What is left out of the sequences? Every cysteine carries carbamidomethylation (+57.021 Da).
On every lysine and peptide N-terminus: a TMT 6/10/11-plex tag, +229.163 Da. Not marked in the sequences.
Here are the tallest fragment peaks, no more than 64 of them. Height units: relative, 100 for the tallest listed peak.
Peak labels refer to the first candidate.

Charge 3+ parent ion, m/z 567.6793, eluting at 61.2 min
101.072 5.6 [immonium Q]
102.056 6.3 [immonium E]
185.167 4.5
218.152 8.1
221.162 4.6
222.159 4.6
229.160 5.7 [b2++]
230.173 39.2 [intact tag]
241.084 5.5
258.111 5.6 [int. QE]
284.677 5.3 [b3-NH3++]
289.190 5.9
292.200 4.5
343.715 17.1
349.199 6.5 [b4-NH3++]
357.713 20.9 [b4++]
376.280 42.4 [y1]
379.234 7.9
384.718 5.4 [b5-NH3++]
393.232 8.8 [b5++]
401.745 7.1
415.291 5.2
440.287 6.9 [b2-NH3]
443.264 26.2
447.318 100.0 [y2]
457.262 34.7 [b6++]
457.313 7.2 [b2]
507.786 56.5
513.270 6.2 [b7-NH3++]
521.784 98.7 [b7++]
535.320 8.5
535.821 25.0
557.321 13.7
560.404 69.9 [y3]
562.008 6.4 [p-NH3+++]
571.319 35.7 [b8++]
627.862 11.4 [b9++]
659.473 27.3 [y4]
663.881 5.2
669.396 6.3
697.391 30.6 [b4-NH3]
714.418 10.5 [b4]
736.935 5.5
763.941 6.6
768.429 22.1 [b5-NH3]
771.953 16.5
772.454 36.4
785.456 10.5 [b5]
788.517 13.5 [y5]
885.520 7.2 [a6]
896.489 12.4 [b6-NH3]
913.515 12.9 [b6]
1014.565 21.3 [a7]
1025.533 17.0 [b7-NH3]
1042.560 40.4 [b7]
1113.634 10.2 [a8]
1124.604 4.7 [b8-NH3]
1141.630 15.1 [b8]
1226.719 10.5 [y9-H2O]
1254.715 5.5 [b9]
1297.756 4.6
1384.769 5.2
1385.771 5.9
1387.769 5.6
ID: ARQEAQEVIAK
How sure: very strong
Calculated mass: 1699.9987 Da; Precursor error: +10.2 ppm; Matched intensity: 73%; Protein's organism: Desulfitobacterium hafniense; Order not fixed by the main ion series: A1-R2, Q3-E4

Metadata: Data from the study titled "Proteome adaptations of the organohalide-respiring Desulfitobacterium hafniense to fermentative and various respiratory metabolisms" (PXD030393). The sample was sourced from Desulfitobacterium hafniense DCB-2. Sample details: strain: DCB-2; material: cells; extract: OFF-Gel peptide fraction; fraction: 07. Proteolysis was carried out with trypsin. Recorded with HCD fragmentation (instrument: Orbitrap Fusion Lumos).